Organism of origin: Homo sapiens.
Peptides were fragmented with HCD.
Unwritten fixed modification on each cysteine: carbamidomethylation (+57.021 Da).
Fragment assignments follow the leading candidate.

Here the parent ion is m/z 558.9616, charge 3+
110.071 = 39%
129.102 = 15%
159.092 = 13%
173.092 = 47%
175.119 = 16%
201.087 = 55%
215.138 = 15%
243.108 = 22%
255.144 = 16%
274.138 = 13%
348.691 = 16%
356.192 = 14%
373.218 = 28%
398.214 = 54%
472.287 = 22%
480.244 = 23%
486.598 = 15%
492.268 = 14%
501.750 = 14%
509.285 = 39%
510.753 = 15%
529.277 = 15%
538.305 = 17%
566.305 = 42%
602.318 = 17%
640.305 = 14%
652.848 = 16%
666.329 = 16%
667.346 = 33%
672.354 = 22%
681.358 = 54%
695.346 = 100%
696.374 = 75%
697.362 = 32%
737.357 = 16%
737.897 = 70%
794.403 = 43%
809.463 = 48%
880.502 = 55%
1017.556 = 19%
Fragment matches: y1 +R (175.119), y3 +TP (373.218), y4 +V (472.287), y6 +HS (696.374), y6^2 (348.691), y7 +L (809.463), y8 +A (880.502), y9 +H (1017.556), y9^2 (509.285), y10^2 +W (602.318), y11^2 +T (652.848), y12^2 +G (681.358), y13^2 +L (737.897), y13^3 (492.268), b2 +AE (201.087), y2-NH3 (255.144), y3-NH3 (356.192), y12-H2O^2 (672.354), b6-H2O (640.305), a2 (173.092), Imm-H (110.071), Imm-W (159.092)
Candidate peptides: {"AELGTWHALHSVTPR": 0.99}
Formula: C75H115N23O21
Backbone bonds with an ion: 11 of 14
Neutral mass: 1673.863 Da